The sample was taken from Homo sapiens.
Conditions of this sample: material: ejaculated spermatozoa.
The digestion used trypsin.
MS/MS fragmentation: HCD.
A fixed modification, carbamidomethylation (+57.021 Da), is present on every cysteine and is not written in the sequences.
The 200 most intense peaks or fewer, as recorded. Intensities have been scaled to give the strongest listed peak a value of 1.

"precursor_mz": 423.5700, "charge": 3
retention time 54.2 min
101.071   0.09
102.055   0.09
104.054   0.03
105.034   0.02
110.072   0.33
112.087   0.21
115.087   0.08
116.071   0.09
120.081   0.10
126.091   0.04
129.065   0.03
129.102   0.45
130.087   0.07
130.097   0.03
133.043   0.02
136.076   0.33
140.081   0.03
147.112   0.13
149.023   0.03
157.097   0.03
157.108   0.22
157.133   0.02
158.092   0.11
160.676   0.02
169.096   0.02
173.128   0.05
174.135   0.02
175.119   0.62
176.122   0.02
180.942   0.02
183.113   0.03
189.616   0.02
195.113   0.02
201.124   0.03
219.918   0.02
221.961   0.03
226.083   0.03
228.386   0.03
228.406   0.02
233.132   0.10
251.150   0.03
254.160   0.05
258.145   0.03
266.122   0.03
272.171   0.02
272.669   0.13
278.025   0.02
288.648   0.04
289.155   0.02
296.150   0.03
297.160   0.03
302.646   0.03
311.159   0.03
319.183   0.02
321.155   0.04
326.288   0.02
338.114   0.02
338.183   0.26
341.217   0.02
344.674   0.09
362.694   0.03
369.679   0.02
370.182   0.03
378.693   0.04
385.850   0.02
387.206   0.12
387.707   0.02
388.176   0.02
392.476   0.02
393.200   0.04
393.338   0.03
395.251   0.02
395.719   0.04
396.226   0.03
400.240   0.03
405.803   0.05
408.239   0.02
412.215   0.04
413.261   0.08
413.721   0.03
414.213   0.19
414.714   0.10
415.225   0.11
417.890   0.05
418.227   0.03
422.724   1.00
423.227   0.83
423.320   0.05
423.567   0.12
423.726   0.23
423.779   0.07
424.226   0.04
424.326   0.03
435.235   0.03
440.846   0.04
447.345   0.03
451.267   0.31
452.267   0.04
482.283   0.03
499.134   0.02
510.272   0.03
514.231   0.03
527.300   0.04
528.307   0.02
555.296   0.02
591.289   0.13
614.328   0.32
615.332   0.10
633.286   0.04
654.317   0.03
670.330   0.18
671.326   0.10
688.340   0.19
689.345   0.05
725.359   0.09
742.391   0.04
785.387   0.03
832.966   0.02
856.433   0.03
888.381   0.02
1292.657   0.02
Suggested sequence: RKQNQYIYR (0.90)
PTMs: none
Elemental formula: C56H89N19O15
Theoretical neutral mass: 1267.6786 Da
Intensity explained: 32%
Protein match: Nuclear pore membrane glycoprotein 210-like (NUP210L, Q5VU65)
Location: 712-720
Taxon: Homo sapiens
Observed mass: 1267.688 Da
Peaks accounted for:
| m/z | ion |
|---|---|
| 101.071 | Q immonium |
| 112.087 | R-NH3 immonium |
| 136.076 | Y immonium |
| 157.108 | y1-H2O+ |
| 158.092 | y1-NH3+ |
| 175.119 | y1+ |
| 176.122 | y1+ M+1 |
| 319.183 | b5-H2O++ |
| 321.155 | y2-NH3+ |
| 338.183 | y2+ |
| 395.251 | b3-H2O+ |
| 413.261 | b3+ |
| 417.890 | p-NH3+++ |
| 418.227 | p-NH3+++ M+1 |
| 423.567 | p+++ |
| 451.267 | y3+ |
| 452.267 | y3+ M+1 |
| 510.272 | b4-NH3+ |
| 527.300 | b4+ |
| 528.307 | b4+ M+1 |
| 614.328 | y4+ |
| 615.332 | y4+ M+1 |
| 725.359 | y5-NH3+ |
| 742.391 | y5+ |
| 856.433 | y6+ |